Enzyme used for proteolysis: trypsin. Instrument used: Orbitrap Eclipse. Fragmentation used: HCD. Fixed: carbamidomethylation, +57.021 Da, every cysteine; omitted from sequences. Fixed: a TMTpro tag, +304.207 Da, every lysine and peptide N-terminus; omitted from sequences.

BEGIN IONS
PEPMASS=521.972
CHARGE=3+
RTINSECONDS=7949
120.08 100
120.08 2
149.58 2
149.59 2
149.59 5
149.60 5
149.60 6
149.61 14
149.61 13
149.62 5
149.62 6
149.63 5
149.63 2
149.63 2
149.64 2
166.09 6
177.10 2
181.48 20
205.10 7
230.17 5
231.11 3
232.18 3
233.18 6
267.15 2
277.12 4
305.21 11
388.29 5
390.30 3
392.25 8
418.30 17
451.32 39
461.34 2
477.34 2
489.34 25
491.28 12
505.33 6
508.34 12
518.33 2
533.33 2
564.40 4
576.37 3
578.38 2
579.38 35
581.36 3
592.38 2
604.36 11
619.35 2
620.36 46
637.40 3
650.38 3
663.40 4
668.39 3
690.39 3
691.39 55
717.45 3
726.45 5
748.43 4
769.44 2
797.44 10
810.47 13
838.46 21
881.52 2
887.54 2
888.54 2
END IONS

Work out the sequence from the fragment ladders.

The precursor is at m/z 521.972, its charge is 3+, and its neutral mass is 1562.894 Da.

y series from the C-terminal end, starting value H2O + H+ (19.018):
y1 451.32: +432.30 = K(+304.21)
y 579.38: +128.06 = a gap that may be Q, or A + G (this step gives no order)
y 726.45: +147.07 = F
From the end of the y ladder to the whole peptide (MH+): 837.45 = an unread stretch

b series, N-terminal end first, starting from the mass of a proton (1.007):
b1 392.25: +391.24 = S with the terminal +304.21
b2 505.33: +113.08 = L/I
b3 620.36: +115.03 = D
b4 691.39: +71.03 = A
b5 838.46: +147.07 = F

These singly charged ions give only part of the sequence: SLDAFF<gap 128.06>K. Each L may be isoleucine.

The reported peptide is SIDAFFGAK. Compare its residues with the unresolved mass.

- GA: calculated 128.059, observed 128.06
Peptide mass: 1562.895 Da (calculated).

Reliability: 99%
What each peak is: immonium F at 120.08; int(FG-CO) at 177.10; int(FG) at 205.10; tag ion at 305.21; b1 at 392.25; y1 at 451.32; a2 at 477.34; b2 at 505.33; y3 at 579.38; b3 at 620.36; a4 at 663.40; b4 at 691.39; y4 at 726.45; a5 at 810.47; b5 at 838.46